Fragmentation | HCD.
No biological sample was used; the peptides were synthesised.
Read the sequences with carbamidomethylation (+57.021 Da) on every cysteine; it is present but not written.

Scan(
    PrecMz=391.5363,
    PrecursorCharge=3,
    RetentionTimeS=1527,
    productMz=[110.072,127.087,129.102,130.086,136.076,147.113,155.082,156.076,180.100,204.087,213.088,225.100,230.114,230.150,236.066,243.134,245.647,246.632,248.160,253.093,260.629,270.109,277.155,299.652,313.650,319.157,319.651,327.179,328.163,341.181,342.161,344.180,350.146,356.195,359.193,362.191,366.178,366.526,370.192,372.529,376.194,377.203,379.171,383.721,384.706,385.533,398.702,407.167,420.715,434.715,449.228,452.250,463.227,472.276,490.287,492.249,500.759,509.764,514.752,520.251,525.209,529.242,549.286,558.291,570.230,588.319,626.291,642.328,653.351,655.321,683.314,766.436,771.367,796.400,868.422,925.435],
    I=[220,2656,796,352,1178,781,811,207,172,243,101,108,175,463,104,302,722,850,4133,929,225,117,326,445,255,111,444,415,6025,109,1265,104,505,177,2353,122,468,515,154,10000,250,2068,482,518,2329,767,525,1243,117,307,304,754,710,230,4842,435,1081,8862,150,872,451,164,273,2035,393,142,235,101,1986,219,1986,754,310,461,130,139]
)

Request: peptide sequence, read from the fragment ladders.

Precursor (3+) at m/z 391.5363: neutral mass 1171.587 Da.

Start at 19.018 (water plus a proton) and follow the y series from the C-terminus:
y1 147.113: +128.095 = K
y2 248.160: +101.047 = T
y3 377.203: +129.043 = E
y4 490.287: +113.084 = L/I
y5 653.351: +163.064 = Y
y6 766.436: +113.085 = L/I
Last y -> MH+ (whole peptide): 406.16 = residues left unassigned

Beginning at a proton (1.007), read the b ions from the N-terminus:
b2 155.082: +154.075 = a gap consistent with G + P
b3 270.109: +115.027 = D
b4 407.167: +137.058 = H
b5 520.251: +113.084 = L/I
b6 683.314: +163.063 = Y
b7 796.400: +113.086 = L/I
b8 925.435: +129.035 = E
Taking water and the last b ion from MH+ leaves 229.15 = a gap consistent with K + T

Reading, N- to C-terminus: {154.075}DHLYLETK (unresolved stretches are given as masses). I and L are not distinguished.

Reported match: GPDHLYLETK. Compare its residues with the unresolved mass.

Gap 154.075 -> GP (154.074)
The whole peptide comes to 1171.587 Da, against 1171.587 measured.

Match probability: 0.99
Peaks accounted for: 110.072 (H immonium); 127.087 (a2); 129.102 (y1-H2O); 130.086 (y1-NH3); 136.076 (Y immonium); 147.113 (y1); 155.082 (b2); 180.100 (y3-H2O++); 204.087 (b4++); 213.088 (internal-PD); 225.100 (internal-DH-CO); 230.150 (y2-H2O); 243.134 (internal-LE); 245.647 (y4++); 248.160 (y2); 253.093 (internal-DH); 260.629 (b5++); 270.109 (b3); 277.155 (internal-LY); 327.179 (y5++); 342.161 (b6++); 344.180 (internal-LET); 350.146 (internal-PDH); 359.193 (y3-H2O); 366.178 (internal-DHL); 372.529 (y9+++); 377.203 (y3); 379.171 (a4); 383.721 (y6++); 385.533 (prec-H2O+++); 398.702 (b7++); 407.167 (b4); 452.250 (y7++); 463.227 (b8++); 472.276 (y4-H2O); 490.287 (y4); 500.759 (y8-H2O++); 509.764 (y8++); 520.251 (b5); 529.242 (internal-DHLY); 549.286 (y9-H2O++); 558.291 (y9++); 626.291 (internal-PDHLY); 653.351 (y5); 655.321 (a6); 683.314 (b6); 766.436 (y6); 796.400 (b7); 925.435 (b8)